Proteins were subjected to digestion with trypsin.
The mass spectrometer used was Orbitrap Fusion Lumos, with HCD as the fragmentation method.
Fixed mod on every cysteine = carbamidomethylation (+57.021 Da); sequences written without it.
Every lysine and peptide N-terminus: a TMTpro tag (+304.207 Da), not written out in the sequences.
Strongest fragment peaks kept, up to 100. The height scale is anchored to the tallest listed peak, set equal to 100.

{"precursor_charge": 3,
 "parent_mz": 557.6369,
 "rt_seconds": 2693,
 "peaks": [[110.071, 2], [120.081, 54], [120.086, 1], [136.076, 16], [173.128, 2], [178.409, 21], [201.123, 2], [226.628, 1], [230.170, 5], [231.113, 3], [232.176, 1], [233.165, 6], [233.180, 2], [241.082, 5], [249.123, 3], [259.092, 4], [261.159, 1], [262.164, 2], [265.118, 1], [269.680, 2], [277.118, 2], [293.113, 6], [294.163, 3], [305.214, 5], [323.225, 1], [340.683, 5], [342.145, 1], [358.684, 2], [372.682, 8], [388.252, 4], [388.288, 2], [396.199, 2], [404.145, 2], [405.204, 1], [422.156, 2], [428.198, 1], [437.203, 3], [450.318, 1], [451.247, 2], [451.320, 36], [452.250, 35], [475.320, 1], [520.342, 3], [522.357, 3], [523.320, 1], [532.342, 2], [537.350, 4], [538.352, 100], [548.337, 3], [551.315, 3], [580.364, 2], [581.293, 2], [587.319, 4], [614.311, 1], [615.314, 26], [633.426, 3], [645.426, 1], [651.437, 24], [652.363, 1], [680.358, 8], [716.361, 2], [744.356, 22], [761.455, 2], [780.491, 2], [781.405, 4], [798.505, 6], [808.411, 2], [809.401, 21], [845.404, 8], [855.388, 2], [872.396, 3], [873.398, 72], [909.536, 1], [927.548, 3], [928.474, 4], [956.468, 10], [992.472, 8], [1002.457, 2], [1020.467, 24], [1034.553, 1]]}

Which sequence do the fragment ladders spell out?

Charge 3+ and m/z 557.6369 put the neutral mass of the precursor at 1669.889 Da.

y ions read from the C-terminal end; the starting point is water plus a proton (19.018):
y1 451.320: +432.302 = K(+304.21)
y2 538.352: +87.032 = S
y3 651.437: +113.085 = L/I
y4 798.505: +147.068 = F
y5 927.548: +129.043 = E
Gap between the last y ion and the whole peptide (MH+): 743.35 = a gap (residues unknown)

The b-ion series, read from the N-terminus, with a start of 1.007 (one proton):
b1 452.250: +451.243 = M(+15.99) with the terminal +304.21
b2 615.314: +163.064 = Y
b3 744.356: +129.042 = E
b4 873.398: +129.042 = E
b5 1020.467: +147.069 = F
Interval from the last b ion to the full peptide (MH+ less H2O): 632.42 = a gap (residues unknown)

The sequence assigned to this spectrum is M[Oxidation]YEEFLSK, and its computed mass is 1669.888 Da. The masses do not tell L from I, so that choice is not read from the ladders.

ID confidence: 99%
Annotated peaks: 120.08 is Imm-F, 136.08 is Imm-Y, 173.13 is int LS-CO, 201.12 is int LS, 233.17 is int FL-CO, 241.08 is int EE-H2O, 249.12 is int EF-CO, 259.09 is int EE, 261.16 is int FL, 265.12 is int YE-CO, 269.68 is y2++, 277.12 is int EF, 293.11 is int YE, 305.21 is cleaved tag, 404.15 is int YEE-H2O, 422.16 is int YEE, 451.32 is y1, 452.25 is b1, 520.34 is y2-H2O, 538.35 is y2, 551.32 is b2-CH4SO, 587.32 is a2, 615.31 is b2, 633.43 is y3-H2O, 651.44 is y3, 680.36 is b3-CH4SO, 716.36 is a3, 744.36 is b3, 780.49 is y4-H2O, 798.51 is y4, 809.40 is b4-CH4SO, 845.40 is a4, 855.39 is b4-H2O, 873.40 is b4, 909.54 is y5-H2O, 927.55 is y5, 956.47 is b5-CH4SO, 992.47 is a5, 1002.46 is b5-H2O, 1020.47 is b5